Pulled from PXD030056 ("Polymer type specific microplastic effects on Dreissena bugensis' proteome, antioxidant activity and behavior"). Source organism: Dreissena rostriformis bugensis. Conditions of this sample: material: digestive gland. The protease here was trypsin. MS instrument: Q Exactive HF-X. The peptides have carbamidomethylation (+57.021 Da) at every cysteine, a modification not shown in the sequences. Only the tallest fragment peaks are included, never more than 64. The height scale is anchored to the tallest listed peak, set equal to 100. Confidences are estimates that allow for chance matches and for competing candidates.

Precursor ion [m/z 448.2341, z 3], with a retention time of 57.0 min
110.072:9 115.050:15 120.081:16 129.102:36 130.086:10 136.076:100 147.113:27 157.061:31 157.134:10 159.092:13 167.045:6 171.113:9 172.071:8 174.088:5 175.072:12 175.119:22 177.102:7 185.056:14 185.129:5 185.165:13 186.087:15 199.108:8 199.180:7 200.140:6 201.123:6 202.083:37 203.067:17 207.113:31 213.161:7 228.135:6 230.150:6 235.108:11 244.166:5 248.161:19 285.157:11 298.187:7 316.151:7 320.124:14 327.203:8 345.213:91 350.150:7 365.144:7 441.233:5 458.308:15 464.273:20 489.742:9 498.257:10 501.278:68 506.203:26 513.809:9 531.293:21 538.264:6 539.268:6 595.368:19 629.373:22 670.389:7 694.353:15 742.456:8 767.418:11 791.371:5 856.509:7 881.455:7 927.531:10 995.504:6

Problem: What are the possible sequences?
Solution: YALNNGDHGIIR
How sure: very high, 99%

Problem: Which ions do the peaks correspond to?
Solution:
110.072: immonium H
136.076: immonium Y
175.119: y1
207.113: a2
235.108: b2
298.187: y5++
441.233: y8++
458.308: y4
489.742: y9-NH3++
498.257: y9++
595.368: y5
767.418: y7
881.455: y8
995.504: y9
Looks chimeric with: SNYWPTK (2+), giving y1 147.113, b2 202.083, y2 248.161, y3 345.213, b3 365.144, y4 531.293, y5 694.353